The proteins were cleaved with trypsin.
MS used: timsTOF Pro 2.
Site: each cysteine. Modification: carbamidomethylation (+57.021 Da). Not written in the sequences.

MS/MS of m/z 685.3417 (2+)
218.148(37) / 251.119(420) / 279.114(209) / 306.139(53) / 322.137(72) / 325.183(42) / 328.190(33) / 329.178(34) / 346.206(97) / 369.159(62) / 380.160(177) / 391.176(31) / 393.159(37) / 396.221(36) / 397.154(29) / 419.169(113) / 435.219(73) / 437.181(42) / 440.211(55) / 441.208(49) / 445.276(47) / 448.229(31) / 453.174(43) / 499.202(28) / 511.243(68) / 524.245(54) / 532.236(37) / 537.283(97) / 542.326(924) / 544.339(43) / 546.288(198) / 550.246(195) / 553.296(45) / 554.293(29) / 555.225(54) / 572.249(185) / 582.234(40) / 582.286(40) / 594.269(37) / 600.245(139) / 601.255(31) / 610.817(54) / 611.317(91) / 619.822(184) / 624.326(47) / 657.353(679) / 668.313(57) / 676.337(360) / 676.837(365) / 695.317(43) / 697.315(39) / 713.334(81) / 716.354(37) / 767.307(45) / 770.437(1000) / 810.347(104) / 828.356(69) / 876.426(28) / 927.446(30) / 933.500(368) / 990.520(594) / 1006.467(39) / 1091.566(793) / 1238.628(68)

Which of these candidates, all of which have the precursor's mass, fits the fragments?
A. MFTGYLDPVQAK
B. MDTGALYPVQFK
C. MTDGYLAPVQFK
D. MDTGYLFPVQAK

The answer is A.

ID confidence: 0.99
What each peak is: 218.148 = y2, 251.119 = a2, 279.114 = b2, 322.137 = internal TGY, 325.183 = internal PVQ, 329.178 = y6++, 346.206 = y3, 380.160 = b3, 396.221 = internal PVQA, 419.169 = b4-H2O, 435.219 = internal TGYL, 437.181 = b4, 440.211 = internal DPVQ, 445.276 = y4, 537.283 = y10-H2O++, 542.326 = y5, 546.288 = y10++, 572.249 = a5, 582.234 = b5-H2O, 600.245 = b5, 610.817 = y11-H2O++, 619.822 = y11++, 657.353 = y6, 676.337 = parent-H2O++, 676.837 = parent-H2O++ isotope, 695.317 = b6-H2O, 713.334 = b6, 770.437 = y7, 810.347 = b7-H2O, 828.356 = b7, 933.500 = y8, 990.520 = y9, 1006.467 = b9-H2O, 1091.566 = y10, 1238.628 = y11